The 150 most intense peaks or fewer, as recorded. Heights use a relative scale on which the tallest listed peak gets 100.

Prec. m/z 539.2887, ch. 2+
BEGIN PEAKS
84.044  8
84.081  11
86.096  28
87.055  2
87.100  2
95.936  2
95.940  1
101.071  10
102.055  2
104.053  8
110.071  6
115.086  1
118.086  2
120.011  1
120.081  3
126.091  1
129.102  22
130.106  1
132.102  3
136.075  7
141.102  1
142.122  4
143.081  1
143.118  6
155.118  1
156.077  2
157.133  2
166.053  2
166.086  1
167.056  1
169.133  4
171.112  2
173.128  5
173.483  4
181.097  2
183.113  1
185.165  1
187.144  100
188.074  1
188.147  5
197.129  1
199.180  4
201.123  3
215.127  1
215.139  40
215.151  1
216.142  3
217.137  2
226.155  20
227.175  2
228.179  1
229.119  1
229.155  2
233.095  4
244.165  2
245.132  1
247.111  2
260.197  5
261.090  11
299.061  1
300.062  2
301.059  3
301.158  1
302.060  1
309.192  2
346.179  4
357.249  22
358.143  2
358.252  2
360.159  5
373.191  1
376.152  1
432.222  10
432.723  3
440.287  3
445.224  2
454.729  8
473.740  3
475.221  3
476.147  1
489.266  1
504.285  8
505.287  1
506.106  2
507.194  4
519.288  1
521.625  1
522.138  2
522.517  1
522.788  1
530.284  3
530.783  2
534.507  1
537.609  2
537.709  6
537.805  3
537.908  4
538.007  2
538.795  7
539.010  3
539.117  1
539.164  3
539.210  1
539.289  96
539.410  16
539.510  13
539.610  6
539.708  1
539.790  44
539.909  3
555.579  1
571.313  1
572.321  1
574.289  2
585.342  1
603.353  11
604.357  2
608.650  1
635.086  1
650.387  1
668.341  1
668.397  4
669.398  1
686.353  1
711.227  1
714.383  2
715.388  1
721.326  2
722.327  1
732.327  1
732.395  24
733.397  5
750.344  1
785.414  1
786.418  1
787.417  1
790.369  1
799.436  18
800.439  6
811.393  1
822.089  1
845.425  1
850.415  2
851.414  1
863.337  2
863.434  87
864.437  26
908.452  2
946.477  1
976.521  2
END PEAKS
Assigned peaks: y1 +I = 132.102, y2 +K = 260.197, y3 +P = 357.249, y4 +M(ox) = 504.285, y5 +V = 603.353, y6 +E = 732.395, y7 +M = 863.434, y7 2+ = 432.222, y8 +L = 976.521, b2 +TL = 215.139, b3 +M = 346.179, b4 +E = 475.221, b5 +V = 574.289, b6 +M(ox) = 721.326, b8 +PK = 946.477, b8 2+ = 473.740, y4-CH4SO = 440.287, y6-CH4SO = 668.397, y6-H2O = 714.383, y7-CH4SO = 799.436, y7-H2O = 845.425, b2-H2O = 197.129, a2 = 187.144, precursor-H2O 2+ = 530.284, precursor 2+ = 539.289, internal EV-CO = 201.123, internal LM-CO = 217.137, internal PK = 226.155, internal EV = 229.119, internal ME-CO = 233.095, internal LM = 245.132, internal VM(ox) = 247.111, internal ME = 261.090, internal EVM(ox)-H2O = 358.143, internal MEV = 360.159, internal M(ox)PK = 373.191, internal EVM(ox) = 376.152, internal MEVM(ox) = 507.194, Imm-E-H2O = 84.044, Imm-K-NH3 = 84.081, Imm-L/I = 86.096, Imm-E = 102.055, Imm-M = 104.053, Imm-L/I iso1 = 87.100, a2 iso1 = 188.147, b2 iso1 = 216.142, y3 iso1 = 358.252, y7 2+ iso1 = 432.723, y4 iso1 = 505.287, precursor-H2O 2+ iso1 = 530.783, y5 iso1 = 604.357, y6-CH4SO iso1 = 669.398, y6-H2O iso1 = 715.388, b6 iso1 = 722.327, y6 iso1 = 733.397, y7-CH4SO iso1 = 800.439, y7 iso1 = 864.437
Best hit: TLMEVM(ox)PKI
P(correct): 99%
Other possibilities: n/a
Modifications: oxidation on M6
Molecular formula: C47H84N10O14S2
Calculated mass: 1076.5610 Da
Precursor error: +1.7 ppm
Share of listed intensity explained: 69%
Backbone bonds with an ion: 8 of 8
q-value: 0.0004
Protein match: Cytoplasmic FMR1-interacting protein 1 (CYFIP1, Q7L576)
Residues: 951-959
Organism: Homo sapiens
Observed mass: 1076.563 Da
Order taken from the database: none

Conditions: Sample from Homo sapiens. Sample conditions: run type: fraction series; strain: SK-N-MC expressing HLA-A*02:01; material: cells; health: Ewing sarcoma; treatment: interferon gamma; dose: 100 IU/mL; time: 24 h; extract: HLA class I peptides (bb7.2 immunoprecipitation); fraction: 7. No protease was added before measurement. The instrument was Orbitrap Fusion, and the fragmentation method was HCD.